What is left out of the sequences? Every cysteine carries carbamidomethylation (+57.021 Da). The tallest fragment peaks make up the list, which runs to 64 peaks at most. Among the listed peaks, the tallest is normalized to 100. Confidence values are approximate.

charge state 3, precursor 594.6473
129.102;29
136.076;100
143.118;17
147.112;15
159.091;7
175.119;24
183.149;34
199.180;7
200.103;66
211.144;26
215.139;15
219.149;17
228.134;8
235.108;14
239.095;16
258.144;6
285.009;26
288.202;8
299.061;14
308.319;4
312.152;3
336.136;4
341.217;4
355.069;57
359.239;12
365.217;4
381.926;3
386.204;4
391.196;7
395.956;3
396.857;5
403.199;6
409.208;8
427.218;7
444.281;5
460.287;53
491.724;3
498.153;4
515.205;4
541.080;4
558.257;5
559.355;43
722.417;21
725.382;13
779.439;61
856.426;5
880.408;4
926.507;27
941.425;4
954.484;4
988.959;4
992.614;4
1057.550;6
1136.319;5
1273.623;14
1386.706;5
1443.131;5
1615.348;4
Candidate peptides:
* AQVPLSEMFGYVTALR [99%]
Mass error: +1.1 ppm
Share of listed intensity explained: 61%
Bonds covered: 12 of 15
Observed mass: 1780.920 Da
Matched peaks: 136.076 -> Imm-Y, 175.119 -> y1+, 183.149 -> int(PL-CO), 200.103 -> b2+, 211.144 -> int(PL), 228.134 -> int(QV), 288.202 -> y2+, 336.136 -> int(MFG), 359.239 -> y3+, 427.218 -> int(PLSE), 460.287 -> y4+, 558.257 -> int(PLSEM), 559.355 -> y5+, 722.417 -> y6+, 725.382 -> b7+, 779.439 -> y7+, 856.426 -> b8+, 926.507 -> y8+, 1057.550 -> y9+, 1273.623 -> y11+, 1386.706 -> y12+

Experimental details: Protein digestion was performed with trypsin. Source instrument: Q Exactive HF.